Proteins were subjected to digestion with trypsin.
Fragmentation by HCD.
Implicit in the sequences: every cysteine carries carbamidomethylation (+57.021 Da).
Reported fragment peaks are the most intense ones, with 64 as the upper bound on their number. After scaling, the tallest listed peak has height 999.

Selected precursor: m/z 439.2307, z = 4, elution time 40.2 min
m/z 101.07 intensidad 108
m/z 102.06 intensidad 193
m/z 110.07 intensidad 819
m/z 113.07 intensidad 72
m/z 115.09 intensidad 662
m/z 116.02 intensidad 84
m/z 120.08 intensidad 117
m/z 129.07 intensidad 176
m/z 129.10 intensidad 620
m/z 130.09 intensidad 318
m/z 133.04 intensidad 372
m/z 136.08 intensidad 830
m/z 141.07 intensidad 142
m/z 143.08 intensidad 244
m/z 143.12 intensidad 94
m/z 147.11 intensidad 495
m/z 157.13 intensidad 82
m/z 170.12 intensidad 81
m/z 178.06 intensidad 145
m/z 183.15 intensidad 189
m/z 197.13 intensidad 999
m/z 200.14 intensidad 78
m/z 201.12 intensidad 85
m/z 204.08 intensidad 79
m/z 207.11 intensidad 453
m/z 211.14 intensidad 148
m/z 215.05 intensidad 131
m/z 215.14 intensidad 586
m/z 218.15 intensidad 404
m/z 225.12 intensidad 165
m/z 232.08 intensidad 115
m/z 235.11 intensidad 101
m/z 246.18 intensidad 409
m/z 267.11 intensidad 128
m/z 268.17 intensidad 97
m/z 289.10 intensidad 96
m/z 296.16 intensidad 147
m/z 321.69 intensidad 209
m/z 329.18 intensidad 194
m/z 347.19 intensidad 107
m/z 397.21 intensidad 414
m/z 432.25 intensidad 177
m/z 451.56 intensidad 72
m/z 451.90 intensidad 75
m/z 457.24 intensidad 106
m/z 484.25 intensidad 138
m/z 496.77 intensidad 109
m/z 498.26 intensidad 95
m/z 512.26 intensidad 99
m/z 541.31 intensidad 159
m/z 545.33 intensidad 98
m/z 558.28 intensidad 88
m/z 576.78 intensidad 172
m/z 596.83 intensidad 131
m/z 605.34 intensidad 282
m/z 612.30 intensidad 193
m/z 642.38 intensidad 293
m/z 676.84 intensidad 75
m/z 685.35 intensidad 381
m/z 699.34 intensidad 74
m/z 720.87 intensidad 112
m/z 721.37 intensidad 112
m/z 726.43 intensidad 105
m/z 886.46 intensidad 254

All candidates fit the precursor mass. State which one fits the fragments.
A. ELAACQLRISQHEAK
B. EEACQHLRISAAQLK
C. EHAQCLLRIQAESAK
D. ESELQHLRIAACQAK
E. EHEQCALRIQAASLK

Answer A: ELAACQLRISQHEAK.

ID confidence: secure, 99%
Assigned peaks: 147.11 is y1 +K; 218.15 is y2 +A; 347.19 is y3 +E; 484.25 is y4 +H; 699.34 is y6 +SQ; 541.31 is y9^2+ +LRI; 605.34 is y10^2+ +Q; 685.35 is y11^2+ +C; 457.24 is y11^3+; 720.87 is y12^2+ +A; 129.10 is y1-H2O; 130.09 is y1-NH3; 200.14 is y2-H2O; 201.12 is y2-NH3; 329.18 is y3-H2O; 596.83 is y10-NH3^2+; 676.84 is y11-NH3^2+; 225.12 is b2-H2O; 296.16 is b3-H2O; 102.06 is a1; 215.14 is a2; 558.28 is internal CQLR; 101.07 is imm Q; 110.07 is imm H; 133.04 is imm C(cam); 721.37 is y12^2+ iso1